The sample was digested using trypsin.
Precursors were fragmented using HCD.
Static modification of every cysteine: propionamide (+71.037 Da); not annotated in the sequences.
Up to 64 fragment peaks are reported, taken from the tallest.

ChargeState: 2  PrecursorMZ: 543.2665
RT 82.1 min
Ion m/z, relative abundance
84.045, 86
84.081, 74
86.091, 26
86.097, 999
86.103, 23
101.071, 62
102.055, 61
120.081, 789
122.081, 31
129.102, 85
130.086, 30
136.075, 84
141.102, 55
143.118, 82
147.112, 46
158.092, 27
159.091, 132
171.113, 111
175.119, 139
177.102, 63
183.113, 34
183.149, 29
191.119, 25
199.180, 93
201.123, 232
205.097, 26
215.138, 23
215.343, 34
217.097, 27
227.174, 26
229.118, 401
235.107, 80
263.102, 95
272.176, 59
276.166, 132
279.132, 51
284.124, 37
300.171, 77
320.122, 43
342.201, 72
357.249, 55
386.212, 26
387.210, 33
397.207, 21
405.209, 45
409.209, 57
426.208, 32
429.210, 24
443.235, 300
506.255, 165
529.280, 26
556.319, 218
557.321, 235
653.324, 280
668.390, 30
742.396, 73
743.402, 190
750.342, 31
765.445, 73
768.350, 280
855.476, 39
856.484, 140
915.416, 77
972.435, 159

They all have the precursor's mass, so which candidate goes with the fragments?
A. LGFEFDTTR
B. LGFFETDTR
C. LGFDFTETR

C, which is LGFDFTETR. Per candidate, the matched b and y ions number 6 for A, 6 for B and 9 for C.

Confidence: firm
What each peak is:
  84.045 immonium E-H2O
  86.097 immonium L/I
  102.055 immonium E
  120.081 immonium F
  143.118 a2
  158.092 y1-NH3
  171.113 b2
  175.119 y1
  177.102 int GF-CO
  205.097 int GF
  235.107 int FD-CO
  263.102 int FD
  276.166 y2
  300.171 b3-H2O
  320.122 int GFD
  405.209 y3
  506.255 y4
  653.324 y5
  750.342 y6-H2O
  768.350 y6
  915.416 y7
  972.435 y8